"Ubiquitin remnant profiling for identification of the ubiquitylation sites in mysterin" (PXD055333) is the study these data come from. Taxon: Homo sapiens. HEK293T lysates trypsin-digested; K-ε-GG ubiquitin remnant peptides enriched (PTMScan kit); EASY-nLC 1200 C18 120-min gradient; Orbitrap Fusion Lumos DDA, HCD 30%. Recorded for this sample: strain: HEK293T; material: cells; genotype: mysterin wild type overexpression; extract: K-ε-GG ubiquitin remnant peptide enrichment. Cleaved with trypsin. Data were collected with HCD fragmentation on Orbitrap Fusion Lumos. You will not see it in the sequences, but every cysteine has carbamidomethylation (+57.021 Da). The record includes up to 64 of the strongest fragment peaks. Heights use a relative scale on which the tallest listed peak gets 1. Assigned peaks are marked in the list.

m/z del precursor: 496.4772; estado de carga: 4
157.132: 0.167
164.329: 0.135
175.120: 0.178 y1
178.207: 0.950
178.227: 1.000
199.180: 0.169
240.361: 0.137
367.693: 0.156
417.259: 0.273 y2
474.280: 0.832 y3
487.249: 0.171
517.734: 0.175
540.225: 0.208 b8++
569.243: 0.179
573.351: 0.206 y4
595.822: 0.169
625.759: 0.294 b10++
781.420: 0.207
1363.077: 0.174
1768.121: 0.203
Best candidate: FDHHCPWVGNCVGK[GG]R (90%)
Elemental formula: C85H123N29O23S2 | Precursor mass error: +0.4 ppm | Share of listed intensity explained: 33% | Bonds covered: 6 of 14 | Neutral mass: 1981.880 Da | Residues the ladder does not order: F1-V8, G9-N10